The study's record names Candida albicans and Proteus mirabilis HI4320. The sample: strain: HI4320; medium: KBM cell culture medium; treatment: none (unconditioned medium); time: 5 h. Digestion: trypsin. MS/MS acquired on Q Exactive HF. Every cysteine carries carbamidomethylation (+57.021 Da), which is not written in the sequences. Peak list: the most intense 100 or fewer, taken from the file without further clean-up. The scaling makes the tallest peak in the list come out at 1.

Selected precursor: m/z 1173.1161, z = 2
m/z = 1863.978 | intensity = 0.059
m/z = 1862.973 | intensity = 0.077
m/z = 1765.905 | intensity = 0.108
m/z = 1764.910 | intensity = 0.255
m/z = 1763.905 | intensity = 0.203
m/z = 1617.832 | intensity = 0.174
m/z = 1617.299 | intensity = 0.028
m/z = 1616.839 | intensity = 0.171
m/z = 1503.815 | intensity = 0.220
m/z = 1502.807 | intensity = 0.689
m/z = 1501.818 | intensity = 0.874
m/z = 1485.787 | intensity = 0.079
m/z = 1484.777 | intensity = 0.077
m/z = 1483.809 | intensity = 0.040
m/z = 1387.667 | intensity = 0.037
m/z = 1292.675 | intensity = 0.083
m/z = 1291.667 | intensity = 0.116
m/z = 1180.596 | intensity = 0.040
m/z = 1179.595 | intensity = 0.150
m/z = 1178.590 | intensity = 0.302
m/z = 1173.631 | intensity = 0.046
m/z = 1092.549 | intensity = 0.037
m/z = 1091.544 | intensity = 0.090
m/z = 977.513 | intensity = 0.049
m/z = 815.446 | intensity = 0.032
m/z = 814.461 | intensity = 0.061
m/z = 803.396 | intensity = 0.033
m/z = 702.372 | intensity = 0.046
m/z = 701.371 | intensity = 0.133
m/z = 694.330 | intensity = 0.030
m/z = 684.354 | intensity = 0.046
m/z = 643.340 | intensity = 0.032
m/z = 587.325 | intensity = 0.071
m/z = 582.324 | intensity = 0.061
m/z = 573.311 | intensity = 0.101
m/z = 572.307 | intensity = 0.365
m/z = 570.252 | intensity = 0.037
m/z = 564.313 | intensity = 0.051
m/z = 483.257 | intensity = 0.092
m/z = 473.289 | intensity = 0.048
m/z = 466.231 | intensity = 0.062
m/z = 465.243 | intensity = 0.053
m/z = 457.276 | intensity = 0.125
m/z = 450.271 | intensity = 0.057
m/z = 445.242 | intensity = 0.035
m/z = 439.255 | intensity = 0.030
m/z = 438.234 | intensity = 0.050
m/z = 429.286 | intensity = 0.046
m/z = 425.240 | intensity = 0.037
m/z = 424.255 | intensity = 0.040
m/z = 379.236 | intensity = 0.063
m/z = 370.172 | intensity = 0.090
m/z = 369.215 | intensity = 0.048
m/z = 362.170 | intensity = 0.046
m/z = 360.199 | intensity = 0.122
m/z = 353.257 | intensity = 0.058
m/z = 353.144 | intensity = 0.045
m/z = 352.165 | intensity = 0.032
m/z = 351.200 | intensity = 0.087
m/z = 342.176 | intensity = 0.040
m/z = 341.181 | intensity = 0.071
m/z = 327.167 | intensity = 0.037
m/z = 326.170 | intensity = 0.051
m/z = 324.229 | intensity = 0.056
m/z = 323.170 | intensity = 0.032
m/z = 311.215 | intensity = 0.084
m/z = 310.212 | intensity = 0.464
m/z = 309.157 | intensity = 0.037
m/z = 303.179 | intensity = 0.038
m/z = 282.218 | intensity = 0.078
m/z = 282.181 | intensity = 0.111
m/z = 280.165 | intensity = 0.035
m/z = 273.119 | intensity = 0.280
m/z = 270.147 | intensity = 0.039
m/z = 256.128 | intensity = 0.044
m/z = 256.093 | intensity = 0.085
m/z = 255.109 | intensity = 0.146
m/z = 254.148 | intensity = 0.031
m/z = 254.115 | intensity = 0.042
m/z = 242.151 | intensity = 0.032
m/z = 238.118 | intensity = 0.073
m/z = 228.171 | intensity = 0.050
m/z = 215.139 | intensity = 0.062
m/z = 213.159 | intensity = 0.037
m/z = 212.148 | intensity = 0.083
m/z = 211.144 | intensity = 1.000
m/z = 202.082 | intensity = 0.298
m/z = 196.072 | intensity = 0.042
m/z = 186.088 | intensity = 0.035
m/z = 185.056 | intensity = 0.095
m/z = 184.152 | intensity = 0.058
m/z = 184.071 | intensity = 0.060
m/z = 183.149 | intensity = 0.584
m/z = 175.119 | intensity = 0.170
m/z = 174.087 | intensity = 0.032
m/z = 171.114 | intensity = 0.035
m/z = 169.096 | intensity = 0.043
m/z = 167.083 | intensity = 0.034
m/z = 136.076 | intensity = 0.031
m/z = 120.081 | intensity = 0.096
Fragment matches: y1 175.119; y2 303.179; y3 360.199; y4 473.289; y5 587.325; y6 701.371; y7 814.461; y8 977.513; y10 1178.590; y11 1291.667; y13 1501.818; y14 1616.839; y15 1763.905; y16 1862.973; b2 202.082; b3 273.119; b4 370.172; b5 483.257; b6 582.324; y13-18 1483.809; y13-17 1484.777; b2-18 184.071; b2-17 185.056; b3-18 255.109; b3-17 256.093; b4-18 352.165; b4-17 353.144; b5-18 465.243; b5-17 466.231; b6-18 564.313; a2 174.087; a4 342.176; internal AP 169.096; internal LG 171.114; internal PL-28 183.149; internal GQ 186.088; internal PL 211.144; internal LV 213.159; internal SAP-18 238.118; internal SAP 256.128; internal APL 282.181; internal PLV 310.212; internal PLL 324.229; internal DPL 326.170; internal VFD 362.170; internal SAPL 369.215; internal DPLL 439.255; internal PLVFD 572.307; immonium F 120.081; immonium Y 136.076; internal PL-28 isotope 184.152; internal PL isotope 212.148; internal PLV isotope 311.215; internal PLVFD isotope 573.311; y6 isotope 702.372; y10 isotope 1179.595; y10 2nd isotope 1180.596; y11 isotope 1292.675; y13-17 isotope 1485.787; y14 isotope 1617.832; y15 isotope 1764.910; y15 2nd isotope 1765.905; y16 isotope 1863.978
Candidate peptides:
* NSAPLVFDPLLSNYINNLGQR, confident
Modified residues: none; Formula: C105H165N29O32; Mass error: +0.0 ppm; Backbone bonds with an ion: 17 of 20; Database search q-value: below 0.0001; Organism: Proteus mirabilis; Order not fixed by the main ion series: N1-S2, P9-L10, S12-N13